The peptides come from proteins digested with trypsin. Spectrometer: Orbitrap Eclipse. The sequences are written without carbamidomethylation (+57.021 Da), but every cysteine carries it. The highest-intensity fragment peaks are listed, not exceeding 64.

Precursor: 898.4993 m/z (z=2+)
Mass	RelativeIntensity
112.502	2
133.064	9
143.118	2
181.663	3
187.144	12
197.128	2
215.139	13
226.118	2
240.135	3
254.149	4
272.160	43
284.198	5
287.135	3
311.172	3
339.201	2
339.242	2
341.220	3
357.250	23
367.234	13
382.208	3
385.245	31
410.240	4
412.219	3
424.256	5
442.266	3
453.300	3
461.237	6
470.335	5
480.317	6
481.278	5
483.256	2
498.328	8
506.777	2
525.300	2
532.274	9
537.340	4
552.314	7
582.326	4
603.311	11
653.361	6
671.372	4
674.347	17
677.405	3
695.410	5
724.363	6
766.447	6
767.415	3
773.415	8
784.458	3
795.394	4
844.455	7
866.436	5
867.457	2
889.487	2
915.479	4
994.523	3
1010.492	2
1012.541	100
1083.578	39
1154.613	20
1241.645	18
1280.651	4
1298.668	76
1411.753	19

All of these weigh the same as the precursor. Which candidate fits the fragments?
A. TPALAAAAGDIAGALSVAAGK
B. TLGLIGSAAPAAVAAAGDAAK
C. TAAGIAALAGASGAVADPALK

B (TLGLIGSAAPAAVAAAGDAAK). Matched b and y ions by option: 1 for A, 19 for B and 3 for C.

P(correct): 99%
Fragment matches: y12 1012.54, y16 1298.67, b3 272.16, y13 1083.58, b4 385.25, a4 357.25, y14 1154.61, y17 1411.75, y15 1241.65, y8 674.35, b4-H2O 367.23, b2 215.14, a2 187.14, y7 603.31, y6 532.27, b5 498.33, y9 773.42, y10 844.46, b9-H2O 766.45, y5 461.24, b5-H2O 480.32, internal PAAVAA 481.28, a5 470.34, internal LGL 284.20, b8-H2O 695.41, y16-H2O 1280.65, y11 915.48, b3-H2O 254.15, b6-H2O 537.34, internal PAAVA 410.24, b9 784.46, internal AAPA 311.17, y12-H2O 994.52, internal GLIG 341.22, internal GSAA 287.14, internal AAP 240.14, internal PAAV 339.20, b2-H2O 197.13, precursor-H2O^2 889.49, y12^2 506.78